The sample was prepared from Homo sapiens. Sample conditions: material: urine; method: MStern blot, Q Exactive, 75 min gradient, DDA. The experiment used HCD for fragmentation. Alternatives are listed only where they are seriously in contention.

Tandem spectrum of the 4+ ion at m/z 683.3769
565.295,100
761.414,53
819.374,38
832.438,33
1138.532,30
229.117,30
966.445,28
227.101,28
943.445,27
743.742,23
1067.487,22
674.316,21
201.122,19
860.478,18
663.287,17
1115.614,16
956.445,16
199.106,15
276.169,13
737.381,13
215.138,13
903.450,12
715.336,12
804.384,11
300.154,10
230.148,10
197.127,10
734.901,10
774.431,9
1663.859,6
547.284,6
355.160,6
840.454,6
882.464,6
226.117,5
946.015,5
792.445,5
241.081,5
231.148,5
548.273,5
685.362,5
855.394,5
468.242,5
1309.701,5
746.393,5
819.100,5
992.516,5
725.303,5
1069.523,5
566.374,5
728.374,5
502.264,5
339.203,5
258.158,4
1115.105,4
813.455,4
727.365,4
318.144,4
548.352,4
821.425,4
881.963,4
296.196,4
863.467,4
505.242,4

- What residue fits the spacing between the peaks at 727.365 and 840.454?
  The interval measures 113.089 and matches leucine or isoleucine (L/I), residue mass 113.084.

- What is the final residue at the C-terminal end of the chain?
  K, that is, lysine.

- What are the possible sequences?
  * KFPEPGAIKVPEQGYTKVPVPGYTK [0.99]

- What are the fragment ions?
  468.242 is y_4, 565.295 is y_5, 761.414 is y_7, 860.478 is y_8, 1309.701 is y_12, 1663.859 is y_15, 832.438 is y_15^2+, 881.963 is y_16^2+, 946.015 is y_17^2+, 1115.105 is y_21^2+, 743.742 is y_21^3+, 819.100 is y_23^3+, 276.169 is b_2, 502.264 is b_4, 727.365 is b_7, 840.454 is b_8, 821.425 is b_15^2+, 230.148 is y_2-H2O, 547.284 is y_5-H2O, 548.273 is y_5-NH3, 258.158 is b_2-H2O, 226.117 is internal PGA, 296.196 is internal VPV, 318.144 is internal PGY, 339.203 is internal PGAI, 355.160 is internal PEQ, 882.464 is y_16^2+ 13C

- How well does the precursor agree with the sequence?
  theoretical_mz=683.3771; error=-0.3 ppm.

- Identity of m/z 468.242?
  Peak at m/z 468.242, assigned y_4: the last 4 residues (GYTK), charge 1+.

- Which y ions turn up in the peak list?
  y4, y5, y7, y8, y12, y15, y16, y17, y21 and y23.

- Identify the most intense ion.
  The ion at m/z 565.295 is y_5, corresponding to the last 5 residues (PGYTK), charge 1+.